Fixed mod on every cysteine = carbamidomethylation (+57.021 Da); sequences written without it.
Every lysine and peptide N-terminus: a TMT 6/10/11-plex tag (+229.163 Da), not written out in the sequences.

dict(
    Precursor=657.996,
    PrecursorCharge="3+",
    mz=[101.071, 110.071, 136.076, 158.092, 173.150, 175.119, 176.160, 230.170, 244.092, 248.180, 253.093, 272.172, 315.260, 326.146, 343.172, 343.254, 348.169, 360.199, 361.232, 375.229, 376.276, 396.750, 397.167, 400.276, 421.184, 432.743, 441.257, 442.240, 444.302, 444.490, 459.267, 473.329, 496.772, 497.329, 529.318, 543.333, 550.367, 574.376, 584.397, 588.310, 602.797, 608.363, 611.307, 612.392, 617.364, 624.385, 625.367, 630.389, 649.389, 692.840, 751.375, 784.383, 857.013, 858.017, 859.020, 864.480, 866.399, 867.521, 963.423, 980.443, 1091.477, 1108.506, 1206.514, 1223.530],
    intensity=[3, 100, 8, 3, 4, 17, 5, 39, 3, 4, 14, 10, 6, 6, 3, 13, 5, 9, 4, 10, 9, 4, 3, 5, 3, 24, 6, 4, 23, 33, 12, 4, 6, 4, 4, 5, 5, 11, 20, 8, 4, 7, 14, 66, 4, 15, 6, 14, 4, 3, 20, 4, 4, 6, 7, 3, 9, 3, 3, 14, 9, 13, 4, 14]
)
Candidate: ITPAHDQNDYEVGQR (secure)
Calculated mass: 1970.9649 Da; Share of listed intensity explained: 72%; Neutral mass: 1970.966 Da; Order not shown by the fragments: P3-A4, G13-Q14
Fragment assignments:
175.119  y1
360.199  y3
459.267  y4
588.310  y5
751.375  y6
866.399  y7
980.443  y8
1108.506  y9
1223.530  y10
343.254  b1
444.302  b2
612.392  b4
375.229  b5++
864.480  b6
432.743  b6++
496.772  b7++
611.307  b9++
692.840  b10++
158.092  y1-NH3
343.172  y3-NH3
441.257  y4-H2O
442.240  y4-NH3
963.423  y8-NH3
1091.477  y9-NH3
1206.514  y10-NH3
602.797  b9-NH3++
315.260  a1
584.397  a4
244.092  internal DQ
253.093  internal HD
421.184  internal PAHD
101.071  Imm-Q
110.071  Imm-H
136.076  Imm-Y
230.170  cleaved tag

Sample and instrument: Organism: Rattus norvegicus. Sample conditions: strain: INS-1E; material: cell lysate; medium: Krebs-Ringer bicarbonate HEPES buffer; extract: TiO2 phosphopeptide-enriched; multiplexed conditions: high glucose 16.7 mM and low glucose 2.5 mM at 5, 30 and 60 min. The digest was prepared with trypsin. Instrument = LTQ Orbitrap Elite.